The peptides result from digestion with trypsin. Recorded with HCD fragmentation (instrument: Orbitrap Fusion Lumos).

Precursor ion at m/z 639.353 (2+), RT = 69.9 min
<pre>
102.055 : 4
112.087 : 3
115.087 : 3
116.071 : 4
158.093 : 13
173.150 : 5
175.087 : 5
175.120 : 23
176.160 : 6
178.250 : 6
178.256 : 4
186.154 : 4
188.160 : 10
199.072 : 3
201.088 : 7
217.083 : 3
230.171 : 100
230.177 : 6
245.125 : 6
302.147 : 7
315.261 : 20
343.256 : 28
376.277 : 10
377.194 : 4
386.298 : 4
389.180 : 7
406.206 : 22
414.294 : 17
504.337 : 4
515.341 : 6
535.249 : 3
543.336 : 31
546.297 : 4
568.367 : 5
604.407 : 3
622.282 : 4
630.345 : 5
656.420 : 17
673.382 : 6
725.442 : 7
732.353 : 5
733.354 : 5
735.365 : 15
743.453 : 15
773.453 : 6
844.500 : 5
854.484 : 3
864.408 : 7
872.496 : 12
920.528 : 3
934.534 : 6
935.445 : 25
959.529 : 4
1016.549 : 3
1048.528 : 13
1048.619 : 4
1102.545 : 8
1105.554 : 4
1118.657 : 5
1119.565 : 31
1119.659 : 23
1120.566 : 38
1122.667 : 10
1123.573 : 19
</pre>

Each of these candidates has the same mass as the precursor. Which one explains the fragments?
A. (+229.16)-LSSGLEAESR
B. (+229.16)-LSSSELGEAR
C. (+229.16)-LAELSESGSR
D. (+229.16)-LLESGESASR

The answer is C.

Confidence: high, 99%
Annotation:
mz,ion
230.17,cleaved tag
543.34,b3
343.26,b1
935.45,y9
175.12,y1
406.21,y4
315.26,a1
656.42,b4
414.29,b2
743.45,b5
735.37,y7
158.09,y1-NH3
872.50,b6
864.41,y8
389.18,y4-NH3
201.09,internal AE
725.44,b5-H2O
302.15,y3-NH3
245.13,y2-NH3
515.34,a3
630.35,precursor-H2O^2
844.50,a6
102.06,immonium E
622.28,y6
386.30,a2
959.53,b7
112.09,immonium R-NH3
1016.55,b8
199.07,internal SE-H2O
535.25,y5
217.08,internal SE
854.48,b6-H2O